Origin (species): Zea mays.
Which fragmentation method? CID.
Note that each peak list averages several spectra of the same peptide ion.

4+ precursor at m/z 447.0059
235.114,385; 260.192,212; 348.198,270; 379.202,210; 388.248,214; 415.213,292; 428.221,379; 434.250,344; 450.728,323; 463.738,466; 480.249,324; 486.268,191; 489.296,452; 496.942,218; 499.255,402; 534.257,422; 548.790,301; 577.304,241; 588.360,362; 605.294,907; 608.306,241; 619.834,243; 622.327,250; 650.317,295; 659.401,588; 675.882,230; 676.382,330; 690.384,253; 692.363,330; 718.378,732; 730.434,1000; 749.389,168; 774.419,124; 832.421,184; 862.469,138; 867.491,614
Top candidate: TVPHLADAIHAAVTQLK
Chance of being right: 0.99
PTMs: none | Monoisotopic mass: 1783.9945 Da | Bond coverage: 8 of 16
Peak annotations: 260.192 y2, 348.198 int. PHL, 379.202 int. HAAV, 388.248 y3, 434.250 y8²⁺, 489.296 y4, 534.257 int. PHLAD, 588.360 y5, 605.294 int. PHLADA, 659.401 y6, 675.882 y13²⁺, 676.382 y13²⁺ isotope, 730.434 y7, 867.491 y8